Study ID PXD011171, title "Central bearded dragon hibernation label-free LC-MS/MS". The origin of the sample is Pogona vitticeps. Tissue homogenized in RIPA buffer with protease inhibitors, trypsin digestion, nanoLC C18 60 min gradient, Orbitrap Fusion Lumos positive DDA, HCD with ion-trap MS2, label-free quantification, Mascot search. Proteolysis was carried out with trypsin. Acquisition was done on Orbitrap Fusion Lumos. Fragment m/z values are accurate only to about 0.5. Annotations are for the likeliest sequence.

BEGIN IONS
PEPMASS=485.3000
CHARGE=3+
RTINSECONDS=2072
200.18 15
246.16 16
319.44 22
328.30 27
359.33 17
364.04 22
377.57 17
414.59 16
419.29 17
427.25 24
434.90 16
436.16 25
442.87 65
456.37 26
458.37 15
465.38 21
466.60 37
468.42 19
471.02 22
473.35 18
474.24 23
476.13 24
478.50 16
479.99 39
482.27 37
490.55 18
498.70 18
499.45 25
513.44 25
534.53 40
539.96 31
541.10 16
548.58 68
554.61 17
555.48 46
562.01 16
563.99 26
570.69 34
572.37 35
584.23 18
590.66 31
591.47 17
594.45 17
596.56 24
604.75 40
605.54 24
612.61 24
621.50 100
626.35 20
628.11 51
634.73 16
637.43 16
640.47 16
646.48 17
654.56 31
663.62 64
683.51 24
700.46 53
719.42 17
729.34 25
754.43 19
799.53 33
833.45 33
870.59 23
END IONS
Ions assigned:
246.16	y(2)
359.33	y(3)
458.37	y(4)
572.37	y(5)
700.46	y(6)
799.53	y(7)
870.59	y(8)
563.99	y(10) 2+
628.11	y(11) 2+
663.62	y(12) 2+
442.87	y(12) 3+
466.60	y(13) 3+
200.18	b(3)
456.37	b(5)
754.43	b(8)
498.70	b(10) 2+
548.58	b(11) 2+
604.75	b(12) 2+
654.56	b(13) 2+
637.43	b(7)-H2O
328.30	b(4) or b(7) 2+
Possible peptides:
1) GAAKQKAVQNVLVK, probability 0.99
Modifications: none | Monoisotopic mass: 1452.8776 Da | Share of listed intensity explained: 39% | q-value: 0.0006 | From protein: Oligomycin sensitivity conferral protein (ATP5PO, A0ABM5FXS5)